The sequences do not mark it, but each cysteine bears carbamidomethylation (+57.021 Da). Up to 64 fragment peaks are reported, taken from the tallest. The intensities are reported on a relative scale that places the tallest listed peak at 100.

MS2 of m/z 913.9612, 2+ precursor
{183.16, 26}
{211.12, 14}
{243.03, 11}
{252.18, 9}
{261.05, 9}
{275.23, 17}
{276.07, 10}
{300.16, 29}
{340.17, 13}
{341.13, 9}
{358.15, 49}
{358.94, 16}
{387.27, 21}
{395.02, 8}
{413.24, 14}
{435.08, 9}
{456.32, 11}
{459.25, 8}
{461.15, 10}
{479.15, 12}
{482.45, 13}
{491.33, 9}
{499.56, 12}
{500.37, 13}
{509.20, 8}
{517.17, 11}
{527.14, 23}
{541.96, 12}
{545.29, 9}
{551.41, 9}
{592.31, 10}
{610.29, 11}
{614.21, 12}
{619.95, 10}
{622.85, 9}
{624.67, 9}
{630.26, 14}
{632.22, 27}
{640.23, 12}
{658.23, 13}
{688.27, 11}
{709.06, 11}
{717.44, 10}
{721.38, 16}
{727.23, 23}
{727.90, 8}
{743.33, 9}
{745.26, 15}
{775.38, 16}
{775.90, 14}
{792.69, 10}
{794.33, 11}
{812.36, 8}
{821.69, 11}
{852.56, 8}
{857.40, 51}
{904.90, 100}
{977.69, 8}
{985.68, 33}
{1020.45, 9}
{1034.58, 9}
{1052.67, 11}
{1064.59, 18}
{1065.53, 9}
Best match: LPSDSSASPPLSQTTPNK, probability 99%
Modified residues: none | Calculated monoisotopic mass: 1825.9058 Da | Mass error: +1.1 ppm | Protein match: Protein phosphatase EYA3 (Eya3, P97480) | Measured neutral mass: 1825.908 Da | Stretches of unproven order: S3-D4, S6-A7, P10-L11, Q13-T14, N17-K18
Explained peaks:
183.16 → a2
211.12 → b2
243.03 → y2-H2O
261.05 → y2
340.17 → y3-H2O
358.15 → y3
413.24 → b4
459.25 → y4
500.37 → b5
541.96 → y10^2+
630.26 → a7
640.23 → b7-H2O
658.23 → b7
688.27 → y6
727.23 → b8-H2O
745.26 → b8
775.38 → y7
857.40 → y17^2+
904.90 → precursor-H2O^2+
985.68 → y9
1034.58 → b11-H2O
1052.67 → b11
1064.59 → y10-H2O
1065.53 → y10-H2O M+1

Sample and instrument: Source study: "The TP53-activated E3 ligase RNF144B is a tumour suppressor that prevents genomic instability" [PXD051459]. Material from Mus musculus was analysed. Digestion enzyme: trypsin. These are HCD spectra acquired on Orbitrap Eclipse. Expect fragment mass errors of up to 0.5 m/z.